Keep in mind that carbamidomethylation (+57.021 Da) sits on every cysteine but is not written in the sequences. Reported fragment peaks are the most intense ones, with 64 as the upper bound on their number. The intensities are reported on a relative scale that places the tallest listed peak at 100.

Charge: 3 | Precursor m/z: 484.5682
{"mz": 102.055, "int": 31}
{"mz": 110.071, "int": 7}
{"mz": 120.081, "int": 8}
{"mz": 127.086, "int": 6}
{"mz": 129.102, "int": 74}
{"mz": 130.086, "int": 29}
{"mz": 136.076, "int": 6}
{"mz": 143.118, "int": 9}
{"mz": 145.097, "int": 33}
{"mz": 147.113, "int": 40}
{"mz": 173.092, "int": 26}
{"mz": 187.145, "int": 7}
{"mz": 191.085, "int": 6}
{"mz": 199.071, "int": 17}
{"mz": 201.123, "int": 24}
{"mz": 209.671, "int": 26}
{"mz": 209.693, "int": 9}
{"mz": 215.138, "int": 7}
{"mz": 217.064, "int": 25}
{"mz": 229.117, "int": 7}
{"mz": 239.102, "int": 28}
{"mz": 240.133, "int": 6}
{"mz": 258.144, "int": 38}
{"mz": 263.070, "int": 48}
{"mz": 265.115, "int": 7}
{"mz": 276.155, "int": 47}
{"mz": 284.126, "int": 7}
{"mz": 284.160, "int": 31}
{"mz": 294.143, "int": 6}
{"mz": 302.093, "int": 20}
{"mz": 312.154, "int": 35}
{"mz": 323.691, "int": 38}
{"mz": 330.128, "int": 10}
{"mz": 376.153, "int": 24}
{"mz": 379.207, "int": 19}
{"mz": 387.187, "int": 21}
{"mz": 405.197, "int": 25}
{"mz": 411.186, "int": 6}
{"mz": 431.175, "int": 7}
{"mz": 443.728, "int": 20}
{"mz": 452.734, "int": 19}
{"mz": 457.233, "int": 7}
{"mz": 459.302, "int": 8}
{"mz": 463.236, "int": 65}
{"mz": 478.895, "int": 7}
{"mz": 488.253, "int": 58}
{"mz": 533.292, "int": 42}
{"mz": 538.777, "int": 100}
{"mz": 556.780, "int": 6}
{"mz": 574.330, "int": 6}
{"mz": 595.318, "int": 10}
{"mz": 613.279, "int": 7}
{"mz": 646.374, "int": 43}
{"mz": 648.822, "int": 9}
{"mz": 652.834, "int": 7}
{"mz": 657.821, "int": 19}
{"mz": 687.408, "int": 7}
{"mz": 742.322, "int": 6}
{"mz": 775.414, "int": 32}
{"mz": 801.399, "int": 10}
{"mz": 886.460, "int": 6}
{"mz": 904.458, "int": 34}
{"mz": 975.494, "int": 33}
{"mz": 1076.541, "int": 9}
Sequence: M(+15.99)DLTAEELKEEK 99%
Explained intensity: 79%
Bonds covered: 11 of 11
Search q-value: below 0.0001
Neutral mass: 1450.683 Da
What each peak is: y9²⁺ (538.777) | y1-H2O (129.102) | precursor-CH4SO³⁺ (463.236) | y8²⁺ (488.253) | b2 (263.070) | y2 (276.155) | y5 (646.374) | y4 (533.292) | y1 (147.113) | y5²⁺ (323.691) | y2-H2O (258.144) | b3-CH4SO (312.154) | y7 (904.458) | y8 (975.494) | TA-CO internal (145.097) | y6 (775.414) | Imm-E (102.055) | y1-NH3 (130.086) | TA internal (173.092) | y3 (405.197) | DL-CO internal (201.123) | b3 (376.153) | y3-H2O (387.187) | y7-H2O²⁺ (443.728) | y7²⁺ (452.734) | y6-H2O²⁺ (379.207) | b2-CH4SO (199.071) | y10²⁺ (595.318) | AEE internal (330.128) | y9 (1076.541) | DL internal (229.117) | TAEE internal (431.175) | LT internal (215.138) | b6-CH4SO (613.279) | y11²⁺ (652.834) | LT-CO internal (187.145) | precursor-NH3³⁺ (478.895) | y7-H2O (886.460) | b7-CH4SO (742.322)

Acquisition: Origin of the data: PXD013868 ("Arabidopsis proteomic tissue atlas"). Organism of origin: Arabidopsis thaliana. Recorded for this sample: strain: Columbia-0; genotype: wild type. Digest: trypsin. How were the spectra acquired? On Q Exactive HF, using HCD.